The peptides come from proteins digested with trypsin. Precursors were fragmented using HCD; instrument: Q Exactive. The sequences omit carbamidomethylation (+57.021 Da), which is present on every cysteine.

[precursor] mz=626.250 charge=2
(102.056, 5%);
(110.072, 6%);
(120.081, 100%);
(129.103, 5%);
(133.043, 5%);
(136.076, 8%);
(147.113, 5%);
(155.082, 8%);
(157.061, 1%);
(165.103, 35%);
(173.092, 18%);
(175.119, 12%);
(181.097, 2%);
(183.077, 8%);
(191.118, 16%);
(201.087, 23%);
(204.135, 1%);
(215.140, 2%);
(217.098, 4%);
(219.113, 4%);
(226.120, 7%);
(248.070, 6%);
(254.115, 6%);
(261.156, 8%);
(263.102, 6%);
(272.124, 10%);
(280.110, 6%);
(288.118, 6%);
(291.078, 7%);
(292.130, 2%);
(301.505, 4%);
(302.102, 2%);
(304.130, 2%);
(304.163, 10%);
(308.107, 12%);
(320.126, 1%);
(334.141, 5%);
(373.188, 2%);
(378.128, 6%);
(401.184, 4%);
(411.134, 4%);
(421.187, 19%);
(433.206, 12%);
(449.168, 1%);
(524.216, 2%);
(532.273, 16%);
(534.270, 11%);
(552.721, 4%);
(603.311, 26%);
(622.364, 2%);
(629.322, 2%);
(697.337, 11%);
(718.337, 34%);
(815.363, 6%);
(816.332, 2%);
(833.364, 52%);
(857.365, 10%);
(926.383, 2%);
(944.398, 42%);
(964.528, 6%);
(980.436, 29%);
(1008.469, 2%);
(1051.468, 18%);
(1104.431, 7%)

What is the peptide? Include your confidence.
FCSCYLCGGK
ID confidence: 99%

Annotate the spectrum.
y1 (147.113), y2 (204.135), y3 (261.156), y4 (421.187), y5 (534.270), y6 (697.337), y7 (857.365), y8 (944.398), y9 (1104.431), y9++ (552.721), b2 (308.107), y1-H2O (129.103), y8-H2O (926.383), a2 (280.110), internal SCY (411.134), internal SCYL (524.216), Imm-F (120.081), Imm-C(cam) (133.043), Imm-Y (136.076)
Probable second peptide in the scan: EAAFDDAVEER [z=2] - y1 (175.119), b2 (201.087), b3 (272.124), y2 (304.163), y3 (433.206), y4 (532.273), y5 (603.311), y6 (718.337), y7 (833.364), y8 (980.436), y9 (1051.468)